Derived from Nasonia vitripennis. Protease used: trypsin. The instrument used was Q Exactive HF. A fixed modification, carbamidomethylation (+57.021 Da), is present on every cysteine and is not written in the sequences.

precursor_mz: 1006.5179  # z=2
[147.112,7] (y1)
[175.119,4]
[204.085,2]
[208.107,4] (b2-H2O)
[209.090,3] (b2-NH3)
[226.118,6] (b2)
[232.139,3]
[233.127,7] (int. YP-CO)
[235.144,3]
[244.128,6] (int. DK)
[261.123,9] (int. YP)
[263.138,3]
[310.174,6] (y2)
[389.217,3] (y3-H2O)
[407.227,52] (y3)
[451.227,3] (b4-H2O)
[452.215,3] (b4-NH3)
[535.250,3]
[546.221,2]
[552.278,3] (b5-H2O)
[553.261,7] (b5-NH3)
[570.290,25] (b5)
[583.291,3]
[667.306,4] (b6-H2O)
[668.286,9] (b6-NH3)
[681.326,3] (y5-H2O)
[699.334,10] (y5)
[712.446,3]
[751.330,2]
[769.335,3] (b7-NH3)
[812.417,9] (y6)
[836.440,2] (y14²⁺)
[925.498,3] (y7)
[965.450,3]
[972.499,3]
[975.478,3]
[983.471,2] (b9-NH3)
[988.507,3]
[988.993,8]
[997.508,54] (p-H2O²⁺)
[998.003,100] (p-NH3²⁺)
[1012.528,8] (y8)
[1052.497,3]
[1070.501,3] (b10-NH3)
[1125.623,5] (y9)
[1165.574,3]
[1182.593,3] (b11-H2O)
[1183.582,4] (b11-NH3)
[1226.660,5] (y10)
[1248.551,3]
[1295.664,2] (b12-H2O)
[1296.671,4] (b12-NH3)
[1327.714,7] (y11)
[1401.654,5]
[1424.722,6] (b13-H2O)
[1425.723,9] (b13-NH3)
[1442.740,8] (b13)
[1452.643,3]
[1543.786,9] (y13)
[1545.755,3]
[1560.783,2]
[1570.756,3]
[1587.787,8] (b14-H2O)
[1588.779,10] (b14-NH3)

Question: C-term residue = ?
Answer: Lysine, symbol K.

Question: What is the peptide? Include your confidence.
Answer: QPDKTDTTLSIIEYPYK
Confidence in the match: secure, 99%
Also possible: n/a

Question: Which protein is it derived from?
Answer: non-specific serine/threonine protein kinase (A0A7M7T6N7), residues 2269 to 2285; the same sequence is also encoded elsewhere (other genes: 9).

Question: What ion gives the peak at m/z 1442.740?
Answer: The signal at m/z 1442.740 is annotated b13: the first 13 residues (QPDKTDTTLSIIE), charge 1+.

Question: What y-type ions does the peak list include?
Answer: y1, y2, y3, y5, y6, y7, y8, y9, y10, y11, y13 and y14.

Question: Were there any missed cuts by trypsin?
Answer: 1 skipped, after K4.